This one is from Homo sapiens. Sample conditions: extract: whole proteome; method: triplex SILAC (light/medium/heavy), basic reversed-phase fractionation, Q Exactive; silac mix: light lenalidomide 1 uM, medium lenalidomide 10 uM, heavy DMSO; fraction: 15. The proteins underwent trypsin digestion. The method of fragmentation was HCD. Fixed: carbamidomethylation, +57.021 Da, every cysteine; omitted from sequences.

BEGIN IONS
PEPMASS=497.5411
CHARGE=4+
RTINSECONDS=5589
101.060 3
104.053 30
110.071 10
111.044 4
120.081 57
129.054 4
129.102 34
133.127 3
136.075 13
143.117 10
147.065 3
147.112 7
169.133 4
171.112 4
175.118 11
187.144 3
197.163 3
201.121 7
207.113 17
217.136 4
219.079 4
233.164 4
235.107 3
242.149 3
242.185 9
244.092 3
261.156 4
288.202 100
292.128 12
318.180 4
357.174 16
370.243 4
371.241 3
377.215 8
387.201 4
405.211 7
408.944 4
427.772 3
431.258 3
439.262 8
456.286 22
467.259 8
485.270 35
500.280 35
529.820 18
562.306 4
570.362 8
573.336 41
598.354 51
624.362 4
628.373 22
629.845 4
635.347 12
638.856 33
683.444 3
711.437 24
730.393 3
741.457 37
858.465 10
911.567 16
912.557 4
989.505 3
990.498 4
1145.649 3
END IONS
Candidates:
#1 KIQDLLMSFGILKPDLR (0.99)
Calculated mass: 1986.1336 Da | Precursor mass error: +0.8 ppm | Intensity explained: 78% | Cleavages seen: 14 of 16 | Source protein: PMS1 protein homolog 1 (PMS1, P54277) | Position in protein: 171-187 | Observed mass: 1986.135 Da | Residues whose order the peaks leave open: K1-I2, P14-D15
Peak labels:
  288.202 y2
  120.081 immonium F
  598.354 b5
  573.336 y10^2+
  741.457 y6
  500.280 y4
  485.270 b4
  638.856 y11^2+
  104.053 immonium M
  711.437 b6
  628.373 y5
  456.286 y8^2+
  529.820 y9^2+
  207.113 internal SF-CO
  357.174 internal IQD
  911.567 y8
  292.128 internal SFG
  175.118 y1
  143.117 internal GI-CO
  242.185 b2
  467.259 b4-H2O
  570.362 a5
  405.211 internal SFGI
  219.079 internal MS
  370.243 b3
  171.112 internal GI
  318.180 internal FGI
  629.845 y11-H2O^2+
  427.772 y7^2+
  235.107 internal SF
  683.444 a6
  242.149 internal IQ
  244.092 internal QD